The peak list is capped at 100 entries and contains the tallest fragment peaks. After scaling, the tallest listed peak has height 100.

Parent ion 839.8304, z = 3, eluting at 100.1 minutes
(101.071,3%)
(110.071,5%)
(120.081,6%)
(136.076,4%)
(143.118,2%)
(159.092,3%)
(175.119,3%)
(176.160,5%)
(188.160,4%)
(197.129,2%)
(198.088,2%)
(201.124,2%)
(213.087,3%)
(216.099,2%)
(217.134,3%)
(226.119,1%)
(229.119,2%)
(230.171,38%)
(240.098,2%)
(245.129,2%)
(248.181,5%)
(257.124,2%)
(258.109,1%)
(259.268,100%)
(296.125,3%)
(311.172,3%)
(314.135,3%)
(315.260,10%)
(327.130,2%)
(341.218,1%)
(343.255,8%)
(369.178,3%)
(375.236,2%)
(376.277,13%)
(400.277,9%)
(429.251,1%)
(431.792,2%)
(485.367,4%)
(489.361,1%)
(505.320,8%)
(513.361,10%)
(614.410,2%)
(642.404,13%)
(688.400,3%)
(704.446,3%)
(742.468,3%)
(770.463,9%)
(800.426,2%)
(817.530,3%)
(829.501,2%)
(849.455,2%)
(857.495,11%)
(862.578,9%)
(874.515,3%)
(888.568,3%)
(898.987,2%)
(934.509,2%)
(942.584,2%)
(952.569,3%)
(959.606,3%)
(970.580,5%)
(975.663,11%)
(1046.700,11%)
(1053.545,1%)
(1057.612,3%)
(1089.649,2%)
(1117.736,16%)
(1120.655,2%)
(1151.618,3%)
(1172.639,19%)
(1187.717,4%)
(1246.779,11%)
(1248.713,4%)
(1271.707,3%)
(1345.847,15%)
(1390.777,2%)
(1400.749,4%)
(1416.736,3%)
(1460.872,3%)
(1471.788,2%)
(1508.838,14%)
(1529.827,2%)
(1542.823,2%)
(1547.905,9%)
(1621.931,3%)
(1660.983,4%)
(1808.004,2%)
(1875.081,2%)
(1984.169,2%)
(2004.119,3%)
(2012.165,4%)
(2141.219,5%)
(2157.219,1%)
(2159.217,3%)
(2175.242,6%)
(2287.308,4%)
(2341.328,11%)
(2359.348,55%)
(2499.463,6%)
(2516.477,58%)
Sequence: (+229.16)-IGIEQSLSDVEAALK(+229.16)EK(+229.16)
Confidence: 99%
Modifications: a TMT 6/10/11-plex tag on the N-terminus, a TMT 6/10/11-plex tag on K15 and a TMT 6/10/11-plex tag on K17; Elemental formula: C103[13C]12H196N23[15N]3O35; Calculated mass: 2516.4670 Da; Mass error: +0.9 ppm; Matched intensity: 42%; Bond coverage: 16 of 16; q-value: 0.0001; Taxon: Bacillus subtilis
Peak identities: 376.277 [y1+ +K(+229.16)], 505.320 [y2+ +E], 862.578 [y3+ +K(+229.16)], 431.792 [y3++], 975.663 [y4+ +L], 1046.700 [y5+ +A], 1117.736 [y6+ +A], 1246.779 [y7+ +E], 1345.847 [y8+ +V], 1460.872 [y9+ +D], 1547.905 [y10+ +S], 1660.983 [y11+ +L], 874.515 [y12++ +S], 2175.242 [y16+], 343.255 [b1+ +(+229.16)-I], 400.277 [b2+ +G], 513.361 [b3+ +I], 642.404 [b4+ +E], 770.463 [b5+ +Q], 857.495 [b6+ +S], 970.580 [b7+ +L], 1057.612 [b8+ +S], 1172.639 [b9+ +D], 1271.707 [b10+ +V], 1400.749 [b11+ +E], 1471.788 [b12+ +A], 1542.823 [b13+ +A], 2157.219 [y16-H2O+], 952.569 [b7-H2O+], 315.260 [a1+], 485.367 [a3+], 614.410 [a4+], 742.468 [a5+], 829.501 [a6+], 942.584 [a7+], 101.071 [imm(Q)], 230.171 [tag ion]

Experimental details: Sample: Bacillus subtilis PY79. Recorded for this sample: strain: PY79; material: mature spores; extract: high pH reversed-phase peptide fraction; fraction: 5. Digestion of the proteins employed trypsin. Instrument of acquisition: Orbitrap Fusion.